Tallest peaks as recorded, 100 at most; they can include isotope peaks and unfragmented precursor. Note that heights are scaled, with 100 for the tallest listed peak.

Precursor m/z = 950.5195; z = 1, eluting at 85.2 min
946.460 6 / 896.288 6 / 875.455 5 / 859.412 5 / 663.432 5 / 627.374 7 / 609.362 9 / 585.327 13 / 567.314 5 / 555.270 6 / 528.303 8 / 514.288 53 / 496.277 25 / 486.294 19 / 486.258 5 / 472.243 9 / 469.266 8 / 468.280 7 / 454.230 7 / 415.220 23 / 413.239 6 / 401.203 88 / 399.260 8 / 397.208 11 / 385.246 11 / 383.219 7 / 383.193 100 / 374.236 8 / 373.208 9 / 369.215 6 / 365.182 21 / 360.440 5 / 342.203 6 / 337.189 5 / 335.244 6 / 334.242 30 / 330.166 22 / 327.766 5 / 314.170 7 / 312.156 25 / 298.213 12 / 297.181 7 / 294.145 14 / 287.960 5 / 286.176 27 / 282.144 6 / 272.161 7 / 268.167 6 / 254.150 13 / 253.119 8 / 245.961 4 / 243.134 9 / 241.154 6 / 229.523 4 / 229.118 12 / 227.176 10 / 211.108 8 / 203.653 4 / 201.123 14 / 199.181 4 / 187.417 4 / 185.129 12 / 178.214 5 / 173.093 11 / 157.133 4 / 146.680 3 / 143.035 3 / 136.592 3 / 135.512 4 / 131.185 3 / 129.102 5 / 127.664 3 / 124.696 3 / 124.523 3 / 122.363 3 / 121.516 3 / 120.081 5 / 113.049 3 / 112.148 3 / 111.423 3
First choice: EVTAIIASF, 99%
Molecular formula: C44H71N9O14; Calculated mass: 949.5120 Da; Explained intensity: 51%; Taxon: Homo sapiens; Order not shown by the fragments: E1-V2, S8-F9
Annotation: 120.081 is imm(F), 201.123 is a2, 229.118 is b2, 253.119 is y2, 254.150 is internal VTA-H2O, 268.167 is internal TAI-H2O, 272.161 is internal VTA, 286.176 is internal TAI, 298.213 is internal AII, 330.166 is b3, 373.208 is a4, 383.193 is b4-H2O, 385.246 is internal VTAI, 399.260 is internal TAII, 401.203 is b4, 486.294 is a5, 496.277 is b5-H2O, 514.288 is b5, 609.362 is b6-H2O, 627.374 is b6

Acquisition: The sample material stems from Homo sapiens. Recorded for this sample: extract: HLA-I bound peptides (immunoprecipitation). The peptides were measured without protease digestion. The mass spectrometer used was Orbitrap Fusion Lumos, with HCD as the fragmentation method.